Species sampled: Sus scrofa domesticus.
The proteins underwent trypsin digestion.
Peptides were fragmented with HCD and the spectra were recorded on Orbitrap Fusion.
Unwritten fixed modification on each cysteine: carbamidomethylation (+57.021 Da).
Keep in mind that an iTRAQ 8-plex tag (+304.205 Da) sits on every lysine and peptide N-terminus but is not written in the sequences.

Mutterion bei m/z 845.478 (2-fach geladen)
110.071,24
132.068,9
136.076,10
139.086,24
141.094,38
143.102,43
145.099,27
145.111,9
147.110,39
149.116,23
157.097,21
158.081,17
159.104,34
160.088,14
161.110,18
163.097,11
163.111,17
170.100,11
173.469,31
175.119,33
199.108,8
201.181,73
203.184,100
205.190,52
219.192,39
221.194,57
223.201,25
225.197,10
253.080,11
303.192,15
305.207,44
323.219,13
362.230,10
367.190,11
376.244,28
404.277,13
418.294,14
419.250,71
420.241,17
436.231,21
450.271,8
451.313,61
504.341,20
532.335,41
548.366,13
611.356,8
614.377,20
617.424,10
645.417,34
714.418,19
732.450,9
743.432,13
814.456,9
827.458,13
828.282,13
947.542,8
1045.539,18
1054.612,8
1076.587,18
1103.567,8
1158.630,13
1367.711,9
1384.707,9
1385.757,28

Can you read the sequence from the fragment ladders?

A neutral mass of 1688.941 Da follows from the precursor at m/z 845.478 with charge 2+.

y series (read from the C-terminus; start 19.018, water plus a proton):
y1 451.313: +432.295 = K(+304.21)
y2 614.377: +163.064 = Y
y3 743.432: +129.055 = E
y? 1045.539: +302.107 = a gap, left open
y? 1158.630: +113.091 = L/I
What remains between the final y ion and the whole peptide (MH+)? 531.32 = perhaps L/I + N, or Q + V, after taking off the terminal +304.21 (order unknown)

b ladder, read from the N-terminal end, beginning with a proton (1.007):
b1 419.250: +418.243 = N with the terminal +304.21
b2 532.335: +113.085 = L/I
b3 645.417: +113.082 = L/I
b4 732.450: +87.033 = S
b6 947.542: +215.092 = perhaps N + T, or Q + S (order unknown)
b7 1076.587: +129.045 = E
Subtracting water and the last b ion from MH+: 595.35 = perhaps K(+304.21) + Y (order unknown)

Result: NLLS{215.092}EYK, incomplete where a mass is shown. Read L as L or I.

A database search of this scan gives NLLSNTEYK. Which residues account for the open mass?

215.092 Da is NT, whose residues add up to 215.091.
Peptide mass: 1688.956 Da (calculated).

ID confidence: very strong
Peak assignments:
immonium Y 136.076
b1 419.250
y1 451.313
a2 504.341
b2 532.335
y2 614.377
a3 617.424
b3 645.417
b4 732.450
y3 743.432
b6 947.542
y6 1045.539
b7 1076.587
y7 1158.630